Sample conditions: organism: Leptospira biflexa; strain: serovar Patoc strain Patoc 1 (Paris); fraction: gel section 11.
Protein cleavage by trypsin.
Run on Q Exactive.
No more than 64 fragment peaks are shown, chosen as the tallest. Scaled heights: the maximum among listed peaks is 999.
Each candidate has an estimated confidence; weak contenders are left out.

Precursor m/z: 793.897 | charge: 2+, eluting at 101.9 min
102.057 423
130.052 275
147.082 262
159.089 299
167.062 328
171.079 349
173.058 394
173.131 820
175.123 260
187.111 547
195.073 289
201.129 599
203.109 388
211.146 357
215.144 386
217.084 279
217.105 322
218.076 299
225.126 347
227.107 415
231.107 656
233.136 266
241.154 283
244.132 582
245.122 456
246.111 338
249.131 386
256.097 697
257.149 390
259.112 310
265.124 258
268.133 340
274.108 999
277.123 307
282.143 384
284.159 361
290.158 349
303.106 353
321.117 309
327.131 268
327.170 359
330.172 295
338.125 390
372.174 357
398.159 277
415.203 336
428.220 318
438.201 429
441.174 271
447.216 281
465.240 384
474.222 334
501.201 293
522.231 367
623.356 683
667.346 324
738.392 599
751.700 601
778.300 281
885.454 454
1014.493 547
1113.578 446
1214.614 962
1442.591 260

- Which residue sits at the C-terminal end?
  Arginine, written R.

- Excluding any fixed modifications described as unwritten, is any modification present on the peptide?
  No, none to report.

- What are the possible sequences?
  GDTVTVEFDTFLSR
Posterior probability: 0.99

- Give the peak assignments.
  274.108 b3, 1214.614 y10, 256.097 b3-H2O, 623.356 y5, 738.392 y6, 1014.493 y8, 245.122 y2-NH3, 885.454 y7, 1113.578 y9, 102.057 immonium E, 173.058 b2, 246.111 a3, 474.222 b5, 330.172 internal-TVE, 175.123 y1

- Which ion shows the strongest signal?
  The ion at m/z 274.108 is b3, corresponding to the first 3 residues (GDT), charge 1+.

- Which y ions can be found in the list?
  y1, y5, y6, y7, y8, y9 and y10.